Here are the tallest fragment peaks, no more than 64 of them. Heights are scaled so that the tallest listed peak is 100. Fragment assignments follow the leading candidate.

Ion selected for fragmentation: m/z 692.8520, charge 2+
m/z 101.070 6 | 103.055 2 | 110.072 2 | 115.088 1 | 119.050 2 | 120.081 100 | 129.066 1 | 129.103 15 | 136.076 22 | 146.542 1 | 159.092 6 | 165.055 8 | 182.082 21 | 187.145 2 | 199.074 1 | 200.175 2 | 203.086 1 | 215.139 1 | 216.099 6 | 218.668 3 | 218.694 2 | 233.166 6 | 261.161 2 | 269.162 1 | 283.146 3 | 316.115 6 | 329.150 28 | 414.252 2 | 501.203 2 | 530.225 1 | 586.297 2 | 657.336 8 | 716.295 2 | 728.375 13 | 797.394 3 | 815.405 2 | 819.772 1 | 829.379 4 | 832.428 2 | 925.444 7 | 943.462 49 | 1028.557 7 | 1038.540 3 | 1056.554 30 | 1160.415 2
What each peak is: 182.08 [y1]; 329.15 [y2]; 414.25 [b3]; 586.30 [b5]; 657.34 [b6]; 728.38 [b7]; 815.41 [b8]; 943.46 [b9]; 1056.55 [b10]; 797.39 [b8-H2O]; 925.44 [b9-H2O]; 1038.54 [b10-H2O]; 200.18 [a2]; 1028.56 [a10]; 216.10 [int. SQ]; 233.17 [int. IF-CO]; 261.16 [int. IF]; 101.07 [imm. Q]; 120.08 [imm. F]; 136.08 [imm. Y]; 159.09 [imm. W]
Suggested sequence: KVWGDAASQIFY (very high)
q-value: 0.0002; Source protein: Sodium- and chloride-dependent glycine transporter 1 (SLC6A9, P48067); Residues: 359-370; Species: Homo sapiens; Measured neutral mass: 1383.689 Da

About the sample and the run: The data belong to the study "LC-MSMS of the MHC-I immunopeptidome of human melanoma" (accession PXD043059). The origin of the sample is Homo sapiens. Recorded for this sample: extract: MHC class I immunoprecipitated peptides. Digestion: none; peptides measured without protease treatment. MS instrument: orbitrap.